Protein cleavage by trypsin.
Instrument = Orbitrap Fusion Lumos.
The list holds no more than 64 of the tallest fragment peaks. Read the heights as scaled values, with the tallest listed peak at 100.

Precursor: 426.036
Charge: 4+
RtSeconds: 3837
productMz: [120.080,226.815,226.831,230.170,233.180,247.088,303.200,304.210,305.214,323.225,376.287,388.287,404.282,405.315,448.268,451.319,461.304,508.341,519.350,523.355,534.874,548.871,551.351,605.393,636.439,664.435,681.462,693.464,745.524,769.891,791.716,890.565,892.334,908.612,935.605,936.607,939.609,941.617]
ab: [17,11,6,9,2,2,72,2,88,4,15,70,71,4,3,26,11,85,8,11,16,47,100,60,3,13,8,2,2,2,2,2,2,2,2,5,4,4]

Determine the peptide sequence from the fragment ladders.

The precursor sits at m/z 426.036 with charge 4+, so the neutral mass is 1700.115 Da.

From a start of water plus a proton (19.018), the y ions read from the C-terminal end:
y1 451.319: +432.301 = K(+304.21)
y2 508.341: +57.022 = G
y3 605.393: +97.052 = P
MH+ exceeds the last y ion by 1095.73, corresponding to an unread stretch

b ions: N-terminus first, starting mass one proton (1.007):
b1 404.282: +403.275 = V with the terminal +304.21
b2 551.351: +147.069 = F
b3 664.435: +113.084 = L/I

Between the cleavages of b 664.435 and y 605.393, by the precursor mass: 432.30 = K(+304.21)

We match the spectrum to (tmtpro)-VFLK(tmtpro)PGK(tmtpro), calculated mass 1700.117 Da. Telling L from I takes more than these masses.

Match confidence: 99%
Peaks accounted for: {"y(1)": 451.319, "y(2)": 508.341, "y(3)": 605.393, "y(3)++": 303.200, "y(4)++": 519.350, "b(1)": 404.282, "b(2)": 551.351, "b(3)": 664.435, "b(4)++": 548.871, "a(1)": 376.287, "a(2)": 523.355, "a(3)": 636.439, "internal-FLK(tmtpro)": 693.464, "Imm-F": 120.080, "cleaved tag": 305.214}